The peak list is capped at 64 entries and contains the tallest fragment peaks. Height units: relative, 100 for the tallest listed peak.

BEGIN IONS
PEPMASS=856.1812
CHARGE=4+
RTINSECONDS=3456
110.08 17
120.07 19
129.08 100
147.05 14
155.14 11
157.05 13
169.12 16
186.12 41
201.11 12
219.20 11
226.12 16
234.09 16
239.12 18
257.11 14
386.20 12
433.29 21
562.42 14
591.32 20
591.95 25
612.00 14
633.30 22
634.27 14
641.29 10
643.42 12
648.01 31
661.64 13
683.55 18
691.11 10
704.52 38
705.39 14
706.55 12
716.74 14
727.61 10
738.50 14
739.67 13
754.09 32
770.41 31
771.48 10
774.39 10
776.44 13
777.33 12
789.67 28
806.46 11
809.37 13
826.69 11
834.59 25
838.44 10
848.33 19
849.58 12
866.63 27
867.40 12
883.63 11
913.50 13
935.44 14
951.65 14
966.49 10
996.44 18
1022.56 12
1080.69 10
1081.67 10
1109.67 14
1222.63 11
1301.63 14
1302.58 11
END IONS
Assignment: GKAEAADLRPGDIIVAINGQSAEN[Deamidated]M[Oxidation]LHAEAQSK (confidence 0.60) / GKAEAADLRPGDIIVAIN[Deamidated]GQSAENM[Oxidation]LHAEAQSK (confidence 0.30) / GKAEAADLRPGDIIVAINGQ[Deamidated]SAENM[Oxidation]LHAEAQSK (confidence 0.10)
These differ only in where the modification sits.
Measured neutral mass: 3420.696 Da
Explained peaks, taking the likeliest candidate: y1 +K = 147.05, y2 +S = 234.09, y4 +AQ = 433.29, y5 +E = 562.42, y6 +A = 633.30, y7 +H = 770.41, y15 2+ = 809.37, y16 2+ +N = 866.63, b2 +GK = 186.12, b3 +A = 257.11, b4 +E = 386.20, b7 +AAD = 643.42, b12 2+ = 591.32, b13 2+ +I = 648.01, b14 2+ +I = 704.52, b15 2+ +V = 754.09, b16 2+ +A = 789.67, b2-NH3 = 169.12, b3-H2O = 239.12, y1-H2O or b3 2+ = 129.08, b22 3+ or y13 2+ = 716.74, immonium H = 110.08, y7 iso1 = 771.48

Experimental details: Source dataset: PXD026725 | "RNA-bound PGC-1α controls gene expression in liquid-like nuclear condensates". The sample was taken from Mus musculus. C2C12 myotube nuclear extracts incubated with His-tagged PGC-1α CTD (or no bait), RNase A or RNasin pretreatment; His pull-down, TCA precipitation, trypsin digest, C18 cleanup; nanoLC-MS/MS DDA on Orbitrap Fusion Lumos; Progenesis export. Protease for the digest: trypsin. Fragment m/z values are accurate only to about 0.5.